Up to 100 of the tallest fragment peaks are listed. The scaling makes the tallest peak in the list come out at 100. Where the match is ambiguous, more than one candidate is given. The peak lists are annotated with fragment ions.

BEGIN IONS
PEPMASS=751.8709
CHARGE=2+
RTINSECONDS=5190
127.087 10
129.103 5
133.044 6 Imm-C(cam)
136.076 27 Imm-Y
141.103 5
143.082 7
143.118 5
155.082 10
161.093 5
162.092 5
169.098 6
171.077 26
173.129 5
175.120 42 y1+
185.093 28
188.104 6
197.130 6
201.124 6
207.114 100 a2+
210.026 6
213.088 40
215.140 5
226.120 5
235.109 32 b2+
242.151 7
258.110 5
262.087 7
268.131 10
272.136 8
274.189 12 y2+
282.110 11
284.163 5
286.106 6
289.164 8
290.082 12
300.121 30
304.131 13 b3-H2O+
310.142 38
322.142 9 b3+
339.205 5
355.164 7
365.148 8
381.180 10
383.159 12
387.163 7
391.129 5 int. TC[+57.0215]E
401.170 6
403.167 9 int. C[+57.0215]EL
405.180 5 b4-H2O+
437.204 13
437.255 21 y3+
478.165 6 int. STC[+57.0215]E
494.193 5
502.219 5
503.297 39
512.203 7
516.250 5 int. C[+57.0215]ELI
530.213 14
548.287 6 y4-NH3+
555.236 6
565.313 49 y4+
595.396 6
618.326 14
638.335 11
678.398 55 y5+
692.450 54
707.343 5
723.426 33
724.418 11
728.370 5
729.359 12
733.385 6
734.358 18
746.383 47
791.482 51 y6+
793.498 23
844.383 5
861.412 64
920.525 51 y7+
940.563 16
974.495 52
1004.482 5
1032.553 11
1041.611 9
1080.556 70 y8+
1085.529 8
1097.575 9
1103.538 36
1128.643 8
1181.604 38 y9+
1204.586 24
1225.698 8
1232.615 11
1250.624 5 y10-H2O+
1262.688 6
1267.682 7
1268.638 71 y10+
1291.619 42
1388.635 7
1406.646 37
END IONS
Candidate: SFSTC[+57.0215]ELIQYVR (very high, 99%)
Calculated mass: 1501.7235 Da; Share of listed intensity explained: 39%; Backbone bonds with an ion: 10 of 11; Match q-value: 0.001; Source protein: Collagen alpha-6(VI) chain (COL6A6, A6NMZ7); Species: Homo sapiens

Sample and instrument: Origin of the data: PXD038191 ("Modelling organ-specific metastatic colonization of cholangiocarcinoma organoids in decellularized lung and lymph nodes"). Source species: Homo sapiens. Sample conditions: material: decellularized lung tissue. The protease used was trypsin. Instrument: Orbitrap Fusion Lumos (fragmentation by HCD).